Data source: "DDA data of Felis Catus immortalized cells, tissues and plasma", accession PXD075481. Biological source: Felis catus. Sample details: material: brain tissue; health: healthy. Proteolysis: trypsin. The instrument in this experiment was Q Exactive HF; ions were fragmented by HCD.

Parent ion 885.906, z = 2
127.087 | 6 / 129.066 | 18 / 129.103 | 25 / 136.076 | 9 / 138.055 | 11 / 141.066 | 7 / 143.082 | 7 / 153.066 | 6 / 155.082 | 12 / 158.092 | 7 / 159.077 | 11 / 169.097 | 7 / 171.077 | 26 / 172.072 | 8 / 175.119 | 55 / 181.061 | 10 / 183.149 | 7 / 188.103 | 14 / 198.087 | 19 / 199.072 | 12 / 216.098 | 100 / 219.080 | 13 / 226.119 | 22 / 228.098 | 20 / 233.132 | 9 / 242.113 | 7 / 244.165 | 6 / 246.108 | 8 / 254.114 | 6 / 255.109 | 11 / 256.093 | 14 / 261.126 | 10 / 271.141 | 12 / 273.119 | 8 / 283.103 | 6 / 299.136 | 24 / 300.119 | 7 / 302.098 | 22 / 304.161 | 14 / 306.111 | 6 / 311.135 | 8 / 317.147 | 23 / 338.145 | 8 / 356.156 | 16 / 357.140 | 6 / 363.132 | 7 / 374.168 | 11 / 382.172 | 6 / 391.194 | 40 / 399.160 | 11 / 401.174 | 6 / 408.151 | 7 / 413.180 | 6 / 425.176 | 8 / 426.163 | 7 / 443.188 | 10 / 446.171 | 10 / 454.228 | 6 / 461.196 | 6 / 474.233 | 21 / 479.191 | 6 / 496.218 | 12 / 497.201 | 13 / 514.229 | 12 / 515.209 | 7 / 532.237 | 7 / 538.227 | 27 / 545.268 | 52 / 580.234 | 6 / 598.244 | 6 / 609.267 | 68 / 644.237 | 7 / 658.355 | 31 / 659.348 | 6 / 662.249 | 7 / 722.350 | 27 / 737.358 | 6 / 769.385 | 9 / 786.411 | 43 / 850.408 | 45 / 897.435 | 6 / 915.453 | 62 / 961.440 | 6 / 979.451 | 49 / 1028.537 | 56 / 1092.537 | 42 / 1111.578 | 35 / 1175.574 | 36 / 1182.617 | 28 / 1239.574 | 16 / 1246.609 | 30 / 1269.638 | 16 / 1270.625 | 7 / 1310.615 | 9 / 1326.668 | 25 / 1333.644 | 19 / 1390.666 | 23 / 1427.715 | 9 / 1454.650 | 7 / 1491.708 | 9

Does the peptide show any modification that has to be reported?
Yes, it bears oxidation on M7 and oxidation on M13.

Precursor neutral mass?
It is 1769.797 Da, since (m/z − 1.00728) × 2 gives that value.

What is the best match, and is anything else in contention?
1) TNTGSAM[Oxidation]LEQIAM[Oxidation]SER	0.99

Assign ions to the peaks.
216.10 b2; 609.27 y5; 915.45 y8-CH4SO; 1028.54 y9-CH4SO; 175.12 y1; 545.27 y5-CH4SO; 979.45 y8; 850.41 y7; 786.41 y7-CH4SO; 1092.54 y9; 391.19 y3; 1175.57 y10-CH4SO; 658.36 y6-CH4SO; 1246.61 y11-CH4SO; 722.35 y6; 538.23 y4; 299.14 b3-H2O; 1390.67 y13-CH4SO; 317.15 b3; 474.23 y4-CH4SO; 228.10 int(TGS-H2O); 198.09 b2-H2O; 1333.64 y12-CH4SO; 356.16 b4-H2O; 1239.57 y10; 188.10 a2; 304.16 y2; 219.08 int(AM[Oxidation]); 514.23 b6-H2O; 199.07 b2-NH3; 159.08 int(TG); 255.11 int(NTG-H2O); 374.17 b4; 261.13 int(M[Oxidation]L); 443.19 b5-H2O; 233.13 int(M[Oxidation]L-CO); 1491.71 y14-CH4SO; 1310.62 y11; 246.11 int(TGS); 273.12 int(NTG); 363.13 int(GSAM[Oxidation]); 300.12 b3-NH3; 1454.65 y13; 141.07 int(TG-H2O); 662.25 b7-NH3; 532.24 b6; 515.21 b6-NH3; 158.09 y1-NH3; 306.11 int(SAM[Oxidation]); 357.14 b4-NH3; 961.44 y8-H2O; 461.20 b5

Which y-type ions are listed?
y1, y2, y3, y4, y5, y6, y7, y8, y9, y10, y11 and y13.

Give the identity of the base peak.
The peak at m/z 216.098 is assigned to b2, which represents the first 2 residues (TN), charge 1+.

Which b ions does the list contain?
b2, b3, b4, b5 and b6.

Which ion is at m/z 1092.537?
You are looking at y9 at m/z 1092.537, which corresponds to the last 9 residues (LEQIAMSER), charge 1+.